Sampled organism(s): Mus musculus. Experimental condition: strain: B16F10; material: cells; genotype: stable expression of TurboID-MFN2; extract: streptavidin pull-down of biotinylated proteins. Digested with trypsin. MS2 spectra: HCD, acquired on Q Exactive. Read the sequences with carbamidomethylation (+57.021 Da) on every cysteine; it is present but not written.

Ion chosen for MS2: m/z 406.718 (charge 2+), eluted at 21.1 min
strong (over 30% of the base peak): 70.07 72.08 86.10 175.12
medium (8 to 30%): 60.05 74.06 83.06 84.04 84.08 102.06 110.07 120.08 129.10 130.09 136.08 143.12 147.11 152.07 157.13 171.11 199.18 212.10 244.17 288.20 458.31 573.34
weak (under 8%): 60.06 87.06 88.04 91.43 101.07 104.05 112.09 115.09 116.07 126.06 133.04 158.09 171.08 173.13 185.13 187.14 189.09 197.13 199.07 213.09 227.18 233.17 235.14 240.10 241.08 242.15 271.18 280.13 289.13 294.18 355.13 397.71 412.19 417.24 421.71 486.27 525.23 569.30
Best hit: (pyro)-QENGILR
Assignment confidence: probable, 85%
Molecular formula: C34H57N11O12; Share of listed intensity explained: 31%; Observed mass: 811.421 Da; Residues whose order the peaks leave open: Q1-E2, G4-I5
Ion assignments:
a1	84.04
imm. L/I	86.10
imm. N	87.06
imm. Q	101.07
imm. E	102.06
imm. R-NH3	112.09
y1-NH3	158.09
y1	175.12
a2	213.09
b2	241.08
y2-NH3	271.18
y2	288.20
b3	355.13
p-H2O^2+	397.71
y4	458.31
b5	525.23